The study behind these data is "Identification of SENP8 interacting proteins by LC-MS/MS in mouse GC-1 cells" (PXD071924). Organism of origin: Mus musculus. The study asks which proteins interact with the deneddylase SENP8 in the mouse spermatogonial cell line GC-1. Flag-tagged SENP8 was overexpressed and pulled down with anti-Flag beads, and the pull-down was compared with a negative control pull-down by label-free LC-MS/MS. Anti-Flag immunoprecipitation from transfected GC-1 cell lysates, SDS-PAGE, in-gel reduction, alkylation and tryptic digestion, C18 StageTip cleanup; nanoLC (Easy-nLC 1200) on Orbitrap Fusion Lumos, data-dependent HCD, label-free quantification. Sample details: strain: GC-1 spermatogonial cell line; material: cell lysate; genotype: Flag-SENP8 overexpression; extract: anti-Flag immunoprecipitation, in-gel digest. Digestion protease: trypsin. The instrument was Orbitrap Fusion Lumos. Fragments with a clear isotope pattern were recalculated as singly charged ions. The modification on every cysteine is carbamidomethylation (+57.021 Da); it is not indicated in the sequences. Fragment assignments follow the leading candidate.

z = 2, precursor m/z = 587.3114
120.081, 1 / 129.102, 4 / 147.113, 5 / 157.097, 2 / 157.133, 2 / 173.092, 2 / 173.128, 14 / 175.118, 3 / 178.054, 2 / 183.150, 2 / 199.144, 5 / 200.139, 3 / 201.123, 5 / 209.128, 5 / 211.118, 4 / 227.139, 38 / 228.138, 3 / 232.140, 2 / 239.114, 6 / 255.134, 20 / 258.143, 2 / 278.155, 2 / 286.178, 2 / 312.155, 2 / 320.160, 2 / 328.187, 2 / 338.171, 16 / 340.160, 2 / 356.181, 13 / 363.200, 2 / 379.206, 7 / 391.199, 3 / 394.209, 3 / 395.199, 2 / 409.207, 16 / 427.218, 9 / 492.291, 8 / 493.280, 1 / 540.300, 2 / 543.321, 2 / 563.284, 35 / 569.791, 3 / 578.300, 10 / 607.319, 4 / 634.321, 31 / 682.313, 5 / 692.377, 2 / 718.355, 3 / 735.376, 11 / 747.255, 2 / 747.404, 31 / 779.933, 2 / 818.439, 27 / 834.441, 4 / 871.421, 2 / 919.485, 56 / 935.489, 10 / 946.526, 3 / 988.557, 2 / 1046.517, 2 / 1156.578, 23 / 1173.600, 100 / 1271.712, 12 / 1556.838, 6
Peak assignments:
* 147.113 = y1 +K
* 278.155 = y2 +M
* 379.206 = y3 +T
* 563.284 = y5 +PS
* 634.321 = y6 +A
* 747.404 = y7 +L
* 818.439 = y8 +A
* 919.485 = y9 +T
* 255.134 = b2 +[Delta:H(2)C(2)]-EV
* 356.181 = b3 +T
* 427.218 = b4 +A
* 540.300 = b5 +L
* 129.102 = y1-H2O
* 338.171 = b3-H2O
* 409.207 = b4-H2O
* 227.139 = a2
* 328.187 = a3
* 578.300 = p-H2O++
* 173.092 = internal TA
* 173.128 = internal VT-CO
* 201.123 = internal VT
* 286.178 = internal TAL
Rank 1: [Delta:H(2)C(2)]-EVTALAPSTMK
Posterior probability: 0.85
PTMs: an acetaldehyde adduct on the N-terminus
Precursor error: -2.4 ppm
Share of listed intensity explained: 57%
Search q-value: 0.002
Source protein: Actin, cytoplasmic 1 (Actb, Q3UBP6)
Protein's organism: Mus musculus
Measured neutral mass: 1172.608 Da
Order not shown by the fragments: E1-V2, P7-S8